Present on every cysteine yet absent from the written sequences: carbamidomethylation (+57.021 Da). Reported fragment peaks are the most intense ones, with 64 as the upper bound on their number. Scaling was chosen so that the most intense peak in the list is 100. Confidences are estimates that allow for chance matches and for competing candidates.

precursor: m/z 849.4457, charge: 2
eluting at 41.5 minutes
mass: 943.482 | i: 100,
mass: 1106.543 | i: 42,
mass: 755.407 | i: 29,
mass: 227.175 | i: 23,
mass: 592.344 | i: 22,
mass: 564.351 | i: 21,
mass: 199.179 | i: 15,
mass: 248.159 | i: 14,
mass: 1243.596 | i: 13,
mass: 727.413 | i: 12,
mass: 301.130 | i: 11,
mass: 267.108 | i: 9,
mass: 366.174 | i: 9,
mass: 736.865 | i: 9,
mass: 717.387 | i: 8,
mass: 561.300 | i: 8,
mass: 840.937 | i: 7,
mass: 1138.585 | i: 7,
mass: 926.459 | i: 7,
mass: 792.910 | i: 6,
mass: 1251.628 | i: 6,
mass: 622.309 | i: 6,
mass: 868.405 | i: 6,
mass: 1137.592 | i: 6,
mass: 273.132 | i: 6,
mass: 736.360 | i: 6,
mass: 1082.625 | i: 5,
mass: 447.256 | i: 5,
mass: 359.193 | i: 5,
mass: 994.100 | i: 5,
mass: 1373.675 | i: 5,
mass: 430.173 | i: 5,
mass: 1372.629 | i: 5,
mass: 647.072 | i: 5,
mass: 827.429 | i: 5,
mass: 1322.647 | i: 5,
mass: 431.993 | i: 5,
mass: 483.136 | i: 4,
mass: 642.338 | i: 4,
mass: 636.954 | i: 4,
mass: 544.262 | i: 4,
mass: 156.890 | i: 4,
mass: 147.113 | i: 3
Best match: LLVEHYPEGVNAQTK
Estimated confidence: 99%
Competing matches: none found
PTMs: none
Formula: C76H120N20O24
Theoretical neutral mass: 1696.8784 Da
Mass error: -0.9 ppm
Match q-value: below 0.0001
Organism: Homo sapiens
Observed mass: 1696.877 Da
Interpreted peaks: 147.113 [y1], 199.179 [a2], 227.175 [b2], 248.159 [y2], 267.108 [int. EH], 273.132 [int. HY-CO], 301.130 [int. HY], 359.193 [y7++], 366.174 [int. VEH], 430.173 [int. EHY], 447.256 [y4], 561.300 [y5], 564.351 [a5], 592.344 [b5], 622.309 [y11++], 717.387 [y7], 727.413 [a6], 736.360 [y13++], 736.865 [y13++ iso1], 755.407 [b6], 792.910 [y14++], 840.937 [prec-NH3++], 926.459 [y9-NH3], 943.482 [y9], 1106.543 [y10], 1137.592 [b10], 1243.596 [y11], 1251.628 [b11], 1372.629 [y12]

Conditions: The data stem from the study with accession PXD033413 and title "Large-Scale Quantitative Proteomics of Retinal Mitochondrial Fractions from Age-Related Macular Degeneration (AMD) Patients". The sample was prepared from Homo sapiens. The enzyme used for digestion was trypsin. Acquisition instrument: Orbitrap Fusion Lumos.